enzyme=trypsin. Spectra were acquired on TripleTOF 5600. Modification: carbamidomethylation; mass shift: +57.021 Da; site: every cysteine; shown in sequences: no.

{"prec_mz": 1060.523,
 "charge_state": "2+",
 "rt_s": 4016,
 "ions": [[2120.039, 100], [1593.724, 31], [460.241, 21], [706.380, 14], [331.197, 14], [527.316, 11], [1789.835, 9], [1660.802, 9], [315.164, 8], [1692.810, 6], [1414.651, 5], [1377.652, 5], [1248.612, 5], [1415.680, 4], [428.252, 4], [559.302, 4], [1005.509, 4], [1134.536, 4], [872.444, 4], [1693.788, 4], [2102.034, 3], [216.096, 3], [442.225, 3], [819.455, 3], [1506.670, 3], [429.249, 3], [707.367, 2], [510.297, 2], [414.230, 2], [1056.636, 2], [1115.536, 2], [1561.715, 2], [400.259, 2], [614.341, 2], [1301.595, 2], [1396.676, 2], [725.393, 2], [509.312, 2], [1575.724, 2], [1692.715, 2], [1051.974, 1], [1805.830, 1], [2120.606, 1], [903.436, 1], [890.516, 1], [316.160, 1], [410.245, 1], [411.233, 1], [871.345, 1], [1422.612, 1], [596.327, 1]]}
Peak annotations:
331.197,y3 +PSK
460.241,y4 +E
559.302,y5 +V
706.380,y6 +F
819.455,y7 +I
1005.509,y9 +DA
1248.612,y11 +NE
1377.652,y12 +E
1506.670,y13 +E
1593.724,y14 +S
1692.810,y15 +V
903.436,y16++ +L
216.096,b2 +TN
315.164,b3 +V
428.252,b4 +L
527.316,b5 +V
614.341,b6 +S
872.444,b8 +EE
1115.536,b10 +NE
1301.595,b12 +DA
1414.651,b13 +I
1561.715,b14 +F
1660.802,b15 +V
1789.835,b16 +E
442.225,y4-H2O
1575.724,y14-H2O
410.245,b4-H2O
509.312,b5-H2O
510.297,b5-NH3
725.393,b7-H2O
1396.676,b13-H2O
2120.039,p
Leading candidate: TNVLVSEENEDAIFVEPSK [almost certain, 99%]
Modified residues: none
Molecular formula: C92H146N22O35
Theoretical neutral mass: 2119.0321 Da
Bond coverage: 13 of 18
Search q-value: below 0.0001
Neutral mass: 2119.031 Da
Residues whose order the peaks leave open: T1-N2, N9-E10, D11-A12, P17-K19